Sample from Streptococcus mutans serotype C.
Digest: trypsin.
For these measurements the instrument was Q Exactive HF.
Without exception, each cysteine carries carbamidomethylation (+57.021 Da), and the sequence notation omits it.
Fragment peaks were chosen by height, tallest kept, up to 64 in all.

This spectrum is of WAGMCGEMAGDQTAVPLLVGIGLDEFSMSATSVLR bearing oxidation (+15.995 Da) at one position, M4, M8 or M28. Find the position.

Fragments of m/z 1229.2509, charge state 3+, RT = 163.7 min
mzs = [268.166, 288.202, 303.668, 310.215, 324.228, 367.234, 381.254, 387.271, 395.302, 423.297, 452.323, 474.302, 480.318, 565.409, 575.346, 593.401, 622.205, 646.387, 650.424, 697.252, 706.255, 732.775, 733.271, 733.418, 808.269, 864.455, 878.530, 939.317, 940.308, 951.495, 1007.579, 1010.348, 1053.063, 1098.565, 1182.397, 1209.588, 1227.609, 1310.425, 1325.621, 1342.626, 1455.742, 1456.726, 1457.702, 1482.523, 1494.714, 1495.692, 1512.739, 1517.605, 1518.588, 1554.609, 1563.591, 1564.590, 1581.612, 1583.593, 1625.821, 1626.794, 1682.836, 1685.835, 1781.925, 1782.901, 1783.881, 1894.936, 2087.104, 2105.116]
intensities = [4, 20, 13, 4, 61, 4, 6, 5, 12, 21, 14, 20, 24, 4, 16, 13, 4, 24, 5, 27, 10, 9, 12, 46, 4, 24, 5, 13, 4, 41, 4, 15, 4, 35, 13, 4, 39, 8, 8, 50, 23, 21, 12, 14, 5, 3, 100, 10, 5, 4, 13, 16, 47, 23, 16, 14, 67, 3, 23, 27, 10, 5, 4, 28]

M4, not M8, is consistent with b5 at 622.205 and b7 at 808.269. ion(s): y12 at 1342.626, y14 at 1512.739 and y16 at 1682.836 | fits: M4 | does not fit: M28. site: M4 | peptide: WAGM(ox)CGEMAGDQTAVPLLVGIGLDEFSMSATSVLR.

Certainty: near certain
Assigned peaks:
268.17 → internal AVP
288.20 → y2
324.23 → internal PLL
387.27 → y3
423.30 → internal VPLL
474.30 → y4
480.32 → internal PLLVG
575.35 → y5
593.40 → internal PLLVGI
622.21 → b5
646.39 → y6
733.42 → y7
808.27 → b7
864.46 → y8
939.32 → b8
951.50 → y9
1010.35 → b9
1053.06 → y20²⁺
1098.57 → y10
1182.40 → b11
1209.59 → y11-H2O
1227.61 → y11
1325.62 → y12-NH3
1342.63 → y12
1455.74 → y13
1482.52 → b14
1494.71 → y14-H2O
1495.69 → y14-NH3
1512.74 → y14
1517.61 → b15-CH4SO
1563.59 → b15-H2O
1564.59 → b15-NH3
1581.61 → b15
1625.82 → y15
1682.84 → y16
1781.93 → y17
2087.10 → y20-H2O
2105.12 → y20